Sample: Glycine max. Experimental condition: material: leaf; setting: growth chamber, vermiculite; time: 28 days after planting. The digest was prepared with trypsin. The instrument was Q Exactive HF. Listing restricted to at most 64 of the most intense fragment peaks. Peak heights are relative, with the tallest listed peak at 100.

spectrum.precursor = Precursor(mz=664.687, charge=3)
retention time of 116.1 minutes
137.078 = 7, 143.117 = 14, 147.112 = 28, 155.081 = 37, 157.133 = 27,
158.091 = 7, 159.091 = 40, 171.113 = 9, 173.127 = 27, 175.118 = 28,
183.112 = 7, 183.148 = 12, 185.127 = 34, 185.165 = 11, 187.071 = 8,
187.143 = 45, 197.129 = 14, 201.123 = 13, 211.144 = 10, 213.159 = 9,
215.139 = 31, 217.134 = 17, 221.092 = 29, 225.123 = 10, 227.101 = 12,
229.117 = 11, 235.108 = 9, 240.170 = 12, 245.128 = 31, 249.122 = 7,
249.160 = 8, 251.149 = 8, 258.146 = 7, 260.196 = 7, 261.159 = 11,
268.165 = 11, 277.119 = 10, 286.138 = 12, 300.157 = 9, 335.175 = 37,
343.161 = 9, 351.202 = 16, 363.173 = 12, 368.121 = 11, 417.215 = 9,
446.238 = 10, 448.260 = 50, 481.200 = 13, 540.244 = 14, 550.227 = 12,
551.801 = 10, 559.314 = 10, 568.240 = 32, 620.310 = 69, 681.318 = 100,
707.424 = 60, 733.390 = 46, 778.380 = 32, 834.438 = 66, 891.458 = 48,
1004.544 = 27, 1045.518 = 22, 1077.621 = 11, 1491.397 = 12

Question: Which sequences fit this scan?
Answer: SLDDHLPLPGITIGDIGMK (secure)

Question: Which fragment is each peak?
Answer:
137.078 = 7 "?", 143.117 = 14 "internal GI-28", 147.112 = 28 "y1", 155.081 = 37 "internal PG", 157.133 = 27 "?",
158.091 = 7 "?", 159.091 = 40 "?", 171.113 = 9 "internal GI", 173.127 = 27 "a2", 175.118 = 28 "?",
183.112 = 7 "b2-18", 183.148 = 12 "internal LP-28", 185.127 = 34 "?", 185.165 = 11 "?", 187.071 = 8 "?",
187.143 = 45 "internal IT-28", 197.129 = 14 "internal IT-18", 201.123 = 13 "b2", 211.144 = 10 "internal LP", 213.159 = 9 "?",
215.139 = 31 "internal IT", 217.134 = 17 "?", 221.092 = 29 "?", 225.123 = 10 "?", 227.101 = 12 "?",
229.117 = 11 "internal LD", 235.108 = 9 "?", 240.170 = 12 "?", 245.128 = 31 "?", 249.122 = 7 "?",
249.160 = 8 "?", 251.149 = 8 "internal HL", 258.146 = 7 "?", 260.196 = 7 "?", 261.159 = 11 "?",
268.165 = 11 "internal LPG", 277.119 = 10 "?", 286.138 = 12 "internal IGD", 300.157 = 9 "?", 335.175 = 37 "y3",
343.161 = 9 "internal GDIG", 351.202 = 16 "?", 363.173 = 12 "?", 368.121 = 11 "internal DDH", 417.215 = 9 "?",
446.238 = 10 "b8^2", 448.260 = 50 "y4", 481.200 = 13 "internal LDDH", 540.244 = 14 "a5", 550.227 = 12 "b5-18",
551.801 = 10 "?", 559.314 = 10 "?", 568.240 = 32 "b5", 620.310 = 69 "y6", 681.318 = 100 "b6",
707.424 = 60 "?", 733.390 = 46 "y7", 778.380 = 32 "b7", 834.438 = 66 "y8", 891.458 = 48 "b8",
1004.544 = 27 "y10", 1045.518 = 22 "b10", 1077.621 = 11 "?", 1491.397 = 12 "?"

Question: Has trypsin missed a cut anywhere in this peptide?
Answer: No missed cleavages.